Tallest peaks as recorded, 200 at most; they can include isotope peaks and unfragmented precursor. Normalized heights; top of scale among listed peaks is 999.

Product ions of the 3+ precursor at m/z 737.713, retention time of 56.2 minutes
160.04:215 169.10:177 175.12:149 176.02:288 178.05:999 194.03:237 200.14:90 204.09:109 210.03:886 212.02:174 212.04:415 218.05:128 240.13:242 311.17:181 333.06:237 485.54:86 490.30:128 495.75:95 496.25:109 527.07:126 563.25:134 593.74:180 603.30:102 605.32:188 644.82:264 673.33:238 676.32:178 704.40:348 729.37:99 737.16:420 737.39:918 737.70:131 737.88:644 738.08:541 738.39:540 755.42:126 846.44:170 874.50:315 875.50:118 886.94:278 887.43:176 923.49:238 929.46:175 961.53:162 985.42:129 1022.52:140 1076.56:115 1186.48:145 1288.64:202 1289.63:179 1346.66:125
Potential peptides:
  APAAKPATSAGPDDSGIVDASGKK - firm
Modified residues: none
Bond coverage: 12 of 23
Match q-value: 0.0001
Source protein: STING ER exit protein (Steep1, Q9V412)
Residues: 143-166
Precursor neutral mass: 2210.117 Da
Matched peaks: b2 at 169.10, b3 at 240.13, b4 at 311.17, y5 at 490.30, y6 at 605.32, y13^2 at 644.82, y14^2 at 673.33, y7 at 704.40, y9 at 874.50, y9+i at 875.50, y19^2 at 886.94, b11 at 923.49, y10 at 961.53, y11 at 1076.56, y13 at 1288.64, y13+i at 1289.63

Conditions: Taxonomy: Drosophila melanogaster. The sample: material: whole adult flies; extract: anti-GFP immunoprecipitate. The digesting enzyme was trypsin. What were the spectra measured on? Q Exactive.